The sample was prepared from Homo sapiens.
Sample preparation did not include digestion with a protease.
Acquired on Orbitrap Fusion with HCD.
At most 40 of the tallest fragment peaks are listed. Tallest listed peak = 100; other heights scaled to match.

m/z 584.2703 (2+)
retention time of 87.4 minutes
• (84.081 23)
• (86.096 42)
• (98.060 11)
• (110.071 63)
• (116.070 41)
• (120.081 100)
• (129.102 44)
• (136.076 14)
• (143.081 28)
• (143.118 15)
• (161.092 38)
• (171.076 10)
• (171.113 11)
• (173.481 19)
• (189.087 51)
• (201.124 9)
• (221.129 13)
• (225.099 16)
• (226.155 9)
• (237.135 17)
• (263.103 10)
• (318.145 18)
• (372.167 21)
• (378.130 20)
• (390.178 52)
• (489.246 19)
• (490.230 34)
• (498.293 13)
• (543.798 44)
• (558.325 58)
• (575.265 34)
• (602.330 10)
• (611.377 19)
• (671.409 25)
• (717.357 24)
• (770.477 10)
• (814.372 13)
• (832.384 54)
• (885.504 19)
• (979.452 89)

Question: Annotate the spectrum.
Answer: 390.178 [y3], 489.246 [y4], 602.330 [y5], 717.357 [y6], 832.384 [y7], 979.452 [y8], 490.230 [y8++], 189.087 [b2], 372.167 [y3-H2O], 814.372 [y7-H2O], 171.076 [b2-H2O], 318.145 [b3-H2O], 161.092 [a2], 575.265 [p-H2O++], 225.099 [internal-HS], 237.135 [internal-VH], 263.103 [internal-FD], 378.130 [internal-FDD], 86.096 [imm(L/I)], 110.071 [imm(H)], 120.081 [imm(F)]

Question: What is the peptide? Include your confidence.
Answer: STFDDIVHSF - confident, 99%
Probably mixed in: GLLDVLPKNSL, 2+, precursor 584.85. Ions: 171.113 [b2], 498.293 [b5], 558.325 [y5], 611.377 [b6], 671.409 [y6], 770.477 [y7], 885.504 [y8]